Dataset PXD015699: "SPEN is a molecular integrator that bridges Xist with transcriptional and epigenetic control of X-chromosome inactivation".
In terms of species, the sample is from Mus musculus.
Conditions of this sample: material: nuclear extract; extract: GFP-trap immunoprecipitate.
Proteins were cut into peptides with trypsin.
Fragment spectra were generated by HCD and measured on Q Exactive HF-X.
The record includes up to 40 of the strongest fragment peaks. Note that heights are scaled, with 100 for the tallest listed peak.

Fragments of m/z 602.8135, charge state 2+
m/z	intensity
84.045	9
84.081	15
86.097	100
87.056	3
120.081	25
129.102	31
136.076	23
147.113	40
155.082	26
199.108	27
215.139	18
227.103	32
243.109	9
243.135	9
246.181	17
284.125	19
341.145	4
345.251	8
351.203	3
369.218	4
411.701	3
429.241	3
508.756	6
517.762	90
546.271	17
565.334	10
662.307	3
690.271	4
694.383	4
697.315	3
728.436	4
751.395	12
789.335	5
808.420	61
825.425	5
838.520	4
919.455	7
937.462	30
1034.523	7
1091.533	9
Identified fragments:
84.045: E-H2O immonium
84.081: K-NH3 immonium
86.097: L/I immonium
129.102: y1-H2O
136.076: Y immonium
147.113: y1
155.082: int(GP)
199.108: int(PE-CO)
227.103: int(PE)
246.181: y2
284.125: int(GPE)
341.145: int(GPEG)
345.251: y3
508.756: y10-H2O++
517.762: y10++
546.271: y11++
565.334: y5
694.383: y6
697.315: b8
751.395: y7
808.420: y8
919.455: y9-H2O
937.462: y9
1034.523: y10
1091.533: y11
Peptide call: LGPEGGEGYVVK (almost certain, 99%)
Monoisotopic mass: 1203.6136 Da | Mass error: -0.9 ppm | Backbone bonds with an ion: 11 of 11 | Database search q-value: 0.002 | Protein: Heterogeneous nuclear ribonucleoprotein F (Hnrnpf, Q9Z2X1) | Taxon: Mus musculus | Precursor neutral mass: 1203.612 Da | Termini: one end was not made by the enzyme